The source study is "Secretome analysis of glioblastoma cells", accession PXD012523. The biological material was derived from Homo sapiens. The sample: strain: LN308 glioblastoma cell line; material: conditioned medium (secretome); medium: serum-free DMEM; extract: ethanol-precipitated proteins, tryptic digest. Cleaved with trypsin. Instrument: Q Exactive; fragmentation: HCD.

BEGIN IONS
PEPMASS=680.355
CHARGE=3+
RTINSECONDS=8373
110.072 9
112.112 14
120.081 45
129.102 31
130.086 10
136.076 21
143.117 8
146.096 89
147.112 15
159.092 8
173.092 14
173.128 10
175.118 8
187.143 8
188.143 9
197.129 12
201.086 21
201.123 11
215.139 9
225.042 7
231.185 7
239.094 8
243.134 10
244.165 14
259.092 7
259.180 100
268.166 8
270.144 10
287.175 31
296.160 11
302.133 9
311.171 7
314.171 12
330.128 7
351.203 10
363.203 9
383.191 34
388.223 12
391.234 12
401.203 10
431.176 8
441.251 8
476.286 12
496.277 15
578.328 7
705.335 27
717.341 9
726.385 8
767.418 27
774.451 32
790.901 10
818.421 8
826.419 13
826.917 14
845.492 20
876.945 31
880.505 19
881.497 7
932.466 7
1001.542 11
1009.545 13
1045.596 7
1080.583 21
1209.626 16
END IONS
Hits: {"[Delta:H(2)C(2)]-IFTAEELEAEIGRYPFK": "85%"}
Mods: an acetaldehyde adduct on the N-terminus
Monoisotopic mass: 2038.0411 Da
Explained intensity: 57%
Backbone bonds with an ion: 12 of 16
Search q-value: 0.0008
Source protein: Heat shock 70 kDa protein 13 (HSPA13, P48723)
Protein positions: 106-122
Measured neutral mass: 2038.043 Da
Order not shown by the fragments: I1-F2, G12-Y14, P15-F16
Peak labels: y(1) = 147.11, y(3) = 391.23, y(6) = 767.42, y(7) = 880.51, y(8) = 1009.55, y(9) = 1080.58, y(10) = 1209.63, y(12)++ = 726.39, y(13)++ = 790.90, y(14)++ = 826.42, y(15)++ = 876.95, b(2) = 287.18, b(3) = 388.22, b(6) = 717.34, y(1)-H2O = 129.10, y(1)-NH3 = 130.09, b(4)-H2O = 441.25, a(1) = 112.11, a(2) = 259.18, int TA = 173.09, int AE = 201.09, int EL-CO = 215.14, int EL = 243.13, int EE = 259.09, int LEA-H2O = 296.16, int TAE = 302.13, int LEA = 314.17, int AEE = 330.13, int TAEE = 431.18, imm(F) = 120.08, imm(Y) = 136.08, y(14)++ M+1 = 826.92